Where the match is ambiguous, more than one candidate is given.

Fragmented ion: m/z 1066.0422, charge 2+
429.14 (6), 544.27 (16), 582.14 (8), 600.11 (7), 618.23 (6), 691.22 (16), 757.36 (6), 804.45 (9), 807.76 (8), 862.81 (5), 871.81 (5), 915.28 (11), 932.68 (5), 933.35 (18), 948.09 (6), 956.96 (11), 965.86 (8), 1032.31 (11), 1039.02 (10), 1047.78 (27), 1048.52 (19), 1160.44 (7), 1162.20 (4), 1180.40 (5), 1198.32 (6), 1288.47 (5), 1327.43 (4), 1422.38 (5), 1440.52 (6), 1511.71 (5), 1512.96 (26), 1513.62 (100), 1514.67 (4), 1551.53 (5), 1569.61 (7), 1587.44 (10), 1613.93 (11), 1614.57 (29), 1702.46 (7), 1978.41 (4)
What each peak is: 429.14 = y3 | 544.27 = y4 | 691.22 = y5 | 804.45 = y6 | 933.35 = y7 | 1032.31 = y8 | 1160.44 = y9 | 1288.47 = y10 | 1513.62 = y12 | 757.36 = y12^2 | 1614.57 = y13 | 807.76 = y13^2 | 871.81 = y14^2 | 965.86 = y16^2 | 618.23 = b6 | 1198.32 = b11 | 1327.43 = b12 | 1440.52 = b13 | 1587.44 = b14 | 1702.46 = b15 | 862.81 = y14-H2O^2 | 956.96 = y16-H2O^2 | 600.11 = b6-H2O | 1180.40 = b11-H2O | 1569.61 = b14-H2O | 915.28 = y7-H2O or y15^2 | 1514.67 = y12 M+1
Putative peptide: LSTSQTPQQQVELFDFEK(+6), near certain
Chemical formula: C88[13C]6H145N23O33 | Calculated mass: 2130.0576 Da | Mass error: +5.7 ppm | Explained intensity: 71% | Bond coverage: 12 of 17 | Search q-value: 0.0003 | Observed mass: 2130.070 Da | Stretches of unproven order: L1-S2, T3-S4, P7-Q8, F16-K18

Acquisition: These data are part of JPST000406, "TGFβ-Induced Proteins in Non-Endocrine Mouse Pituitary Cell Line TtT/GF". Organism of origin: Mus musculus. Sample details: strain: TtT/GF; material: cultured cells; silac mix: vehicle (light) and SB431542 TGFβ receptor I inhibitor (heavy); fraction: fraction 3. The proteins underwent trypsin digestion. What were the spectra measured on? LTQ Orbitrap. Low-resolution MS/MS; allow 0.5 m/z on fragment masses.